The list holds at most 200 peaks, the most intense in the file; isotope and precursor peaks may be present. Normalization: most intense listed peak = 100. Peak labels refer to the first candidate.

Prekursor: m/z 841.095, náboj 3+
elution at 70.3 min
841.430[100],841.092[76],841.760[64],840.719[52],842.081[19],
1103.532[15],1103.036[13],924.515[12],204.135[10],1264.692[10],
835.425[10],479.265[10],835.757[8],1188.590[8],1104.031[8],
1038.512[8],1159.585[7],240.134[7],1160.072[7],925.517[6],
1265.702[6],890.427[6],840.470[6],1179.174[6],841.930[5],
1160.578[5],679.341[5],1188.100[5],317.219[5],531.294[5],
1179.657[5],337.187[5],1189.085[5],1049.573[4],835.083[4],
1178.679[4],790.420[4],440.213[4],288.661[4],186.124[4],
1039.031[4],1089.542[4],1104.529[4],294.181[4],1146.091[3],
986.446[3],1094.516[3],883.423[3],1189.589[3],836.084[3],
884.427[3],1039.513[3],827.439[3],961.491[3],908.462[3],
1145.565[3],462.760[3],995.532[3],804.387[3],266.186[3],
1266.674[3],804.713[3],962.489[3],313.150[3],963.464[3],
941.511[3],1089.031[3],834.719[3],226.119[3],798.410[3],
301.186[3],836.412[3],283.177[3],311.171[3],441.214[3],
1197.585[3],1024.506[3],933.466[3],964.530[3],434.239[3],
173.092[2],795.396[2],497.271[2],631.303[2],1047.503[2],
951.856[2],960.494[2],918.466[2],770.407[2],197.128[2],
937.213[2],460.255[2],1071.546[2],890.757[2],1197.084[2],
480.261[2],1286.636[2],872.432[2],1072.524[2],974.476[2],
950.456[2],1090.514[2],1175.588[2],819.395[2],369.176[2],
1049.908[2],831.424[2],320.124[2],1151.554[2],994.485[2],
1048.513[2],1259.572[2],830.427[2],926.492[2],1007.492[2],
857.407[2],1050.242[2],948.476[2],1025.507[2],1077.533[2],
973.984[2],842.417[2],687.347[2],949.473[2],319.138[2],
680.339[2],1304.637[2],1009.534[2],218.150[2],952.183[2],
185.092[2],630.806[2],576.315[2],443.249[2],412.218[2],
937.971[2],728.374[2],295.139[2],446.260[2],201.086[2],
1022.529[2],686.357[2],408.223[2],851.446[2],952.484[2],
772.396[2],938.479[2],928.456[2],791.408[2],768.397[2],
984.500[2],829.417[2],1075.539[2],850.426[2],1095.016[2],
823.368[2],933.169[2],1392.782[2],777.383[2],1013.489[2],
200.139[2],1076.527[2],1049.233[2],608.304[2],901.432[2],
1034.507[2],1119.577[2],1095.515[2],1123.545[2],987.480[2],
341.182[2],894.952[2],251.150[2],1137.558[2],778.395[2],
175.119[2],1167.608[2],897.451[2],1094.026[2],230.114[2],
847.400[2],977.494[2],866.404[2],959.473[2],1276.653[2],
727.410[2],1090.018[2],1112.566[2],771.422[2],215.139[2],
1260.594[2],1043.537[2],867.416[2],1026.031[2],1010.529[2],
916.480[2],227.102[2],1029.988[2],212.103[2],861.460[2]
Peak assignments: 204.135 [y2], 317.219 [y3], 446.260 [y4], 933.466 [y8], 897.451 [y15²⁺], 1075.539 [y18²⁺], 798.410 [y20³⁺], 728.374 [b6], 857.407 [b7], 986.446 [b8], 908.462 [b15²⁺], 973.984 [b16²⁺], 1038.512 [b17²⁺], 1103.036 [b18²⁺], 1159.585 [b19²⁺], 1188.100 [b20²⁺], 186.124 [y2-H2O], 1071.546 [y9-H2O], 1188.590 [y20-NH3²⁺], 1029.988 [b17-NH3²⁺], 1094.026 [b18-H2O²⁺], 1094.516 [b18-NH3²⁺], 829.417 [a7], 835.083 [precursor-H2O³⁺], 835.425 [precursor-NH3³⁺], 841.092 [precursor³⁺], 835.757 [precursor-NH3³⁺ isotope], 836.084 [precursor-NH3³⁺ 2nd isotope], 836.412 [precursor-NH3³⁺ 3rd isotope], 841.430 [precursor³⁺ isotope], 841.760 [precursor³⁺ 2nd isotope], 1095.016 [b18-NH3²⁺ isotope], 1095.515 [b18-NH3²⁺ 2nd isotope], 1103.532 [b18²⁺ isotope], 1104.031 [b18²⁺ 2nd isotope], 1104.529 [b18²⁺ 3rd isotope], 1189.085 [y20-NH3²⁺ isotope], 1189.589 [y20-NH3²⁺ 2nd isotope]
Call: QRSQVEEELFSVRVQMEELGK
Probability correct: 99%
Mods: none
Calculated monoisotopic mass: 2520.2642 Da
Cleavages seen: 12 of 20
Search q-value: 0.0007
Protein: Plectin (Plec, Q9QXS1)
Protein positions: 2367-2387
Species: Mus musculus
Neutral mass: 2520.263 Da

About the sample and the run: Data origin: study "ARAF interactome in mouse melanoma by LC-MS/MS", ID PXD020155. Taxonomy: Mus musculus. Sample details: strain: NRAS-mutated mouse melanoma cells; material: cultured melanoma cells; medium: HAM F-12 with 10% fetal bovine serum; extract: anti-ARAF immunoprecipitation, on-bead tryptic digest. The proteins underwent trypsin digestion. Precursors were fragmented using HCD; instrument: Q Exactive HF-X.